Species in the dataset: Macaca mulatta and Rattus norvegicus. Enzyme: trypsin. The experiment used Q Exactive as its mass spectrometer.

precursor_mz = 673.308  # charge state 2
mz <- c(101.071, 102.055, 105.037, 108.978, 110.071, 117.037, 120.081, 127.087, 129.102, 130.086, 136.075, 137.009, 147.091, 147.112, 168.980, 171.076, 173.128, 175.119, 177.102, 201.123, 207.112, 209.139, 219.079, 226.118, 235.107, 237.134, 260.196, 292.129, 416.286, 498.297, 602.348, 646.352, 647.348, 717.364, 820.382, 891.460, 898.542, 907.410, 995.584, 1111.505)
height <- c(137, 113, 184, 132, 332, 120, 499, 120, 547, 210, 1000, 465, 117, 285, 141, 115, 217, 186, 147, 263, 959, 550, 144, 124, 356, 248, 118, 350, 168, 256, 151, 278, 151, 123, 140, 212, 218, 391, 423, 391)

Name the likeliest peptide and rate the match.
AYGFSCDGEGVLK [99%]

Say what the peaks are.
102.055 [imm E] | 120.081 [imm F] | 129.102 [y1-H2O+] | 130.086 [y1-NH3+] | 136.075 [imm Y] | 147.112 [y1+] | 207.112 [a2+] | 235.107 [b2+] | 260.196 [y2+] | 292.129 [b3+] | 416.286 [y4+] | 602.348 [y6+] | 820.382 [y8+] | 907.410 [y9+] | 1111.505 [y11+]

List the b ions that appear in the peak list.
b2 and b3.

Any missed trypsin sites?
None were missed.